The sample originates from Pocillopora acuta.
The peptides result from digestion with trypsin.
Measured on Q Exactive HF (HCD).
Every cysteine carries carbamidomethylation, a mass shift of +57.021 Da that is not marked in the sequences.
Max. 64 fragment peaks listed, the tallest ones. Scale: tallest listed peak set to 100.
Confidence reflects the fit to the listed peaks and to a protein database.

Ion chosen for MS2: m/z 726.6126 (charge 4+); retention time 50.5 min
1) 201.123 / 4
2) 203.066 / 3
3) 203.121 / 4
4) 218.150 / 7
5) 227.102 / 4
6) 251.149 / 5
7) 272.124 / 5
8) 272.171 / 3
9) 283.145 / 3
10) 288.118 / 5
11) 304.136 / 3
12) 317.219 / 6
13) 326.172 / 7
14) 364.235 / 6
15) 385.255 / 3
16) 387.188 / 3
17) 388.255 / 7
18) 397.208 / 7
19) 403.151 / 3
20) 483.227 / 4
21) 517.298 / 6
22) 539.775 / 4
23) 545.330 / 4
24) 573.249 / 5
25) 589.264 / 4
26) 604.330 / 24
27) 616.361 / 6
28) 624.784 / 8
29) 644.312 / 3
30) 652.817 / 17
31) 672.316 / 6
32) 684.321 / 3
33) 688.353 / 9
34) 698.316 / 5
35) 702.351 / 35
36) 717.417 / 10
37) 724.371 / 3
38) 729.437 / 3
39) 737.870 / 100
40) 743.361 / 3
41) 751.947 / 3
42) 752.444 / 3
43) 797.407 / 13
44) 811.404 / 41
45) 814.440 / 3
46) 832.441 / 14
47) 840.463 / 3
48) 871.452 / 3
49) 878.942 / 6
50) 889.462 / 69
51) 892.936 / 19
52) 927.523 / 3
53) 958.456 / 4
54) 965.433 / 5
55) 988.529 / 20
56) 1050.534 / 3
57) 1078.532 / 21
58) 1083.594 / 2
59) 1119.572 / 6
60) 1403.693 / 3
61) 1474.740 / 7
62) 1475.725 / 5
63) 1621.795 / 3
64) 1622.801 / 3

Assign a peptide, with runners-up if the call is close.
1) ILHGEYDHLPEVAFYMVGDISEAVAK	99%

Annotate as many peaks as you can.
m/z 201.123: y2-NH3
m/z 218.150: y2
m/z 227.102: int. PE
m/z 251.149: int. LH
m/z 272.124: int. VGD
m/z 288.118: int. SEA
m/z 317.219: y3
m/z 326.172: int. PEV
m/z 364.235: b3
m/z 387.188: int. SEAV
m/z 388.255: y4
m/z 397.208: int. PEVA
m/z 483.227: b8(2+)
m/z 517.298: y5
m/z 539.775: b9(2+)
m/z 604.330: y6
m/z 652.817: b11(2+)
m/z 702.351: b12(2+)
m/z 717.417: y7
m/z 737.870: b13(2+)
m/z 811.404: b14(2+)
m/z 832.441: y8
m/z 871.452: y9-H2O
m/z 889.462: y9
m/z 892.936: b15(2+)
m/z 958.456: b16(2+)
m/z 988.529: y10
m/z 1050.534: a9
m/z 1078.532: b9
m/z 1119.572: y11
m/z 1403.693: b12
m/z 1474.740: b13
m/z 1621.795: b14
m/z 1622.801: b14 13C

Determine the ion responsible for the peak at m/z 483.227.
Ion b8(2+) is the peak at m/z 483.227: the first 8 residues (ILHGEYDH), charge 2+.